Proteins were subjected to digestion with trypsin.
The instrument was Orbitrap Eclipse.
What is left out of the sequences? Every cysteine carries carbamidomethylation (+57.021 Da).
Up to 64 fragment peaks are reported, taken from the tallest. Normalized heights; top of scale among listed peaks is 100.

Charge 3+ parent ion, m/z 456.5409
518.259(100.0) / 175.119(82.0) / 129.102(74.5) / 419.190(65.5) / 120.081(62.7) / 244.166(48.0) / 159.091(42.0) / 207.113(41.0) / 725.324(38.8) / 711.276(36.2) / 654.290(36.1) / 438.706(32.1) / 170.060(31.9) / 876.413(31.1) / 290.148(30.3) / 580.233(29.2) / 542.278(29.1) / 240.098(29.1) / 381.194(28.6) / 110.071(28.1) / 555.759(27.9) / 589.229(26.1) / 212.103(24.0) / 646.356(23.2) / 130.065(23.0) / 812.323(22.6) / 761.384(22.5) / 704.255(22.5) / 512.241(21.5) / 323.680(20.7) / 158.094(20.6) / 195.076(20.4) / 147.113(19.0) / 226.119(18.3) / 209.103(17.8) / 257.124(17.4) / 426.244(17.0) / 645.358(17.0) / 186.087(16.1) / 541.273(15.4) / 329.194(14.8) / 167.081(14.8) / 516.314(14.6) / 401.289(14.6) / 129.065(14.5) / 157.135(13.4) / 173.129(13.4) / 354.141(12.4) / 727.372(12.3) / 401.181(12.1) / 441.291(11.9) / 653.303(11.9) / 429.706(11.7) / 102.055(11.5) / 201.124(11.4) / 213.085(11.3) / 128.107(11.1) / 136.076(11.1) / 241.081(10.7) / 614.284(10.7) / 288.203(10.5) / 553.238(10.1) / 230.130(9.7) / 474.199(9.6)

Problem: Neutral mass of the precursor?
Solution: 1366.601 Da, where the mass equals 3 times (m/z − 1.00728).

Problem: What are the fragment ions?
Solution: 518.259 [y4], 175.119 [y1], 419.190 [y3], 120.081 [imm. F], 438.706 [y7²⁺], 876.413 [y7], 290.148 [y2], 240.098 [b2-H2O], 381.194 [y6²⁺], 555.759 [y9²⁺], 589.229 [b5-H2O], 646.356 [y5], 761.384 [y6], 704.255 [b6-H2O], 512.241 [y8²⁺], 323.680 [y5²⁺], 158.094 [y1-NH3], 401.181 [y3-H2O], 429.706 [y7-H2O²⁺], 102.055 [imm. E], 241.081 [b2-NH3], 474.199 [b4-H2O]

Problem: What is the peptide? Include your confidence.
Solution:
  QESFDDKVEDR: 0.99